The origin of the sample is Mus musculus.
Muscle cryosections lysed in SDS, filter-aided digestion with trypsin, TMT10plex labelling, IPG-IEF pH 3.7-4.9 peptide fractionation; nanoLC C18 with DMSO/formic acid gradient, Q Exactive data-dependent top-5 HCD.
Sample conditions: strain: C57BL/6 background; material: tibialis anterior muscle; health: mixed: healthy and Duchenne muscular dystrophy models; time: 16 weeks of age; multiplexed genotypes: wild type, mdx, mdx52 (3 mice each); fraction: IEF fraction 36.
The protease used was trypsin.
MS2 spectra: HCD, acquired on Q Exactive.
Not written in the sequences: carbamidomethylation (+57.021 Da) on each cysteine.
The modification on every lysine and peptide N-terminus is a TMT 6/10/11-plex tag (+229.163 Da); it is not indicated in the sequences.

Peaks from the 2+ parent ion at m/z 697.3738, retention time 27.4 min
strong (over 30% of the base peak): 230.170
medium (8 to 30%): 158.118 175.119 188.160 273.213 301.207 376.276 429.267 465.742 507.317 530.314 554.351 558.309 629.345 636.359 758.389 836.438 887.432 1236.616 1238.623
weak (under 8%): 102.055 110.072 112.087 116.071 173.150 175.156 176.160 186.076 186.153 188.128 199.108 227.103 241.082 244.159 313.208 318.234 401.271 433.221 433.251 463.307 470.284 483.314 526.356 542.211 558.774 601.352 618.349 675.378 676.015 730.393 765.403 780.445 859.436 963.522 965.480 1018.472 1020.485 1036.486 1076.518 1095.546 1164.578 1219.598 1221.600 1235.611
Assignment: AQEAEEMK, 0.99
Cleavages seen: 7 of 7; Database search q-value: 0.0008; Taxon: Mus musculus; Precursor neutral mass: 1392.733 Da; Stretches of unproven order: none
Peaks accounted for:
ion	m/z
imm E	102.06
whole tag	230.17
a(1)	273.21
b(1)	301.21
y(1)	376.28
a(2)	401.27
b(2)	429.27
y(2)	507.32
a(3)	530.31
b(3)	558.31
a(4)	601.35
y(3)-H2O	618.35
b(4)	629.35
y(3)	636.36
a(5)	730.39
b(5)	758.39
y(4)	765.40
y(5)	836.44
a(6)	859.44
b(6)	887.43
y(6)	965.48
b(7)	1018.47
y(7)-NH3	1076.52